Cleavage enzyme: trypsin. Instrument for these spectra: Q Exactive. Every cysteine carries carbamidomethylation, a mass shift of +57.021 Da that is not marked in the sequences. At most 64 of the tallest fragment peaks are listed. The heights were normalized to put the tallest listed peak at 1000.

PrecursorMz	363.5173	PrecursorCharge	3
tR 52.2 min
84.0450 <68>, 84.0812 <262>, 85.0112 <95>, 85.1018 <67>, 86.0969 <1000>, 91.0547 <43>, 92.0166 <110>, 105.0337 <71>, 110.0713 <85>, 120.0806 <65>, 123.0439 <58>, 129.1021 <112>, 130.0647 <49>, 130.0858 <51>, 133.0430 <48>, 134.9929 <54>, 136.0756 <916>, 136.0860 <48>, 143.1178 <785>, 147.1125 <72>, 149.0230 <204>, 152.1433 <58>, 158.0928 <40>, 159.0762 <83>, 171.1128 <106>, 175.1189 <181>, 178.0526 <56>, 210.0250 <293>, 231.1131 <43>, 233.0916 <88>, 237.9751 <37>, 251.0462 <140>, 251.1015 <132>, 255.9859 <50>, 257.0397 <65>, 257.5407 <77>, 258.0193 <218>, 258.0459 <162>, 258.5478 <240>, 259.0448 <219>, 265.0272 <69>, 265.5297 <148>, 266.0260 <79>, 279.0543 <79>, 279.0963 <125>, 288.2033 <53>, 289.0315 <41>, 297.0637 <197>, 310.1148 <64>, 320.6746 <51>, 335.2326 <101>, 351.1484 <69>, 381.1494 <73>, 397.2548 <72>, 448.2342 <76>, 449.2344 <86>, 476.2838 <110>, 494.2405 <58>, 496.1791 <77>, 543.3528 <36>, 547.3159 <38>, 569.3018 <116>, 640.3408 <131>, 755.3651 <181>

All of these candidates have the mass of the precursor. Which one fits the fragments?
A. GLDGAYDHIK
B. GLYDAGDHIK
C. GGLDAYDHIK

B
Ion types: b and y; matched: 3 for A, 7 for B and 2 for C.

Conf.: 99%
Marked peaks: imm. K-NH3 84.0812, imm. L/I 86.0969, imm. H 110.0713, y_1-H2O 129.1021, y_1-NH3 130.0858, imm. Y 136.0756, a_2 143.1178, y_1 147.1125, b_2 171.1128, YD-CO internal 251.1015, YD internal 279.0963, GDH internal 310.1148, y_6^2 320.6746, AGDH internal 381.1494, y_3 397.2548, y_5 569.3018, y_6 640.3408, y_7 755.3651